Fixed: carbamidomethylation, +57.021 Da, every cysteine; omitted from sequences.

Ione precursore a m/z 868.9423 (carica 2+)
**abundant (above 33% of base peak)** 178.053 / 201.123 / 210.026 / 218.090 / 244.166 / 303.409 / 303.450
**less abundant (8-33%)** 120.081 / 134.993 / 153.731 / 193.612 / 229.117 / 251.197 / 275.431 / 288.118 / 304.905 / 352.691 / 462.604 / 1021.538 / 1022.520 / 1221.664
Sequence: DISEASIWDTYVLPK (prob. 0.90)
PTMs: none; Calculated mass: 1735.8669 Da; Intensity explained: 39%; Organism: Drosophila virilis; Order not shown by the fragments: D1-I2, S3-A5, S6-I7, W8-L13, P14-K15
Annotation:
a(2)+	201.123
b(2)+	229.117
y(2)+	244.166
internal-SEA	288.118
y(8)+	1021.538
y(10)+	1221.664

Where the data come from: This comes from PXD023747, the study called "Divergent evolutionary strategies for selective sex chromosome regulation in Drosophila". The biological material was derived from Drosophila virilis. Recorded for this sample: treatment: FLAG-only control pull-down; extract: anti-FLAG affinity purification, on-bead tryptic digest. The digest was prepared with trypsin. Spectra were recorded on Q Exactive HF using HCD fragmentation.